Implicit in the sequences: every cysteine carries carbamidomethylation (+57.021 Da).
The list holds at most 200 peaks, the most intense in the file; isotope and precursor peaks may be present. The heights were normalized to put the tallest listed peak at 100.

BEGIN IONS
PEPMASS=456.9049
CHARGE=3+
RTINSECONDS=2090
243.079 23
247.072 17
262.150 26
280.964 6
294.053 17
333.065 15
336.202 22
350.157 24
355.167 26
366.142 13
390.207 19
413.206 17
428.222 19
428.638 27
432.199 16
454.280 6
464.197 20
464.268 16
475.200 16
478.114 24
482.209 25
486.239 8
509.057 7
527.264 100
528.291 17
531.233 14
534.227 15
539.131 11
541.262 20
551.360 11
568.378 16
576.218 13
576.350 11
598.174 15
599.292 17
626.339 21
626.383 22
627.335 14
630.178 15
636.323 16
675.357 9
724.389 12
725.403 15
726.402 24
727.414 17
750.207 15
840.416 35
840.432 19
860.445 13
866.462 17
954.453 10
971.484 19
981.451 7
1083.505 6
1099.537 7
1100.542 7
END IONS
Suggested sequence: VGLQMDVVHQSR
Conf.: 99%
Other possibilities: -
Modified residues: none; Elemental formula: C57H97N19O18S; Theoretical neutral mass: 1367.6980 Da; Precursor mass error: -3.7 ppm; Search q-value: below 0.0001; Observed mass: 1367.693 Da; Order not shown by the fragments: V1-L3, S11-R12
Peak labels: 262.150 [y(2)] | 390.207 [y(3)] | 527.264 [y(4)] | 626.339 [y(5)] | 725.403 [y(6)] | 840.432 [y(7)] | 971.484 [y(8)] | 486.239 [y(8)²⁺] | 1099.537 [y(9)] | 954.453 [y(8)-NH3] | 541.262 [y(9)-H2O²⁺] | 336.202 [int VVH] | 1100.542 [y(9) iso1]

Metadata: Peptides were generated by digestion with trypsin. Measurements were performed with timsTOF Pro as the instrument.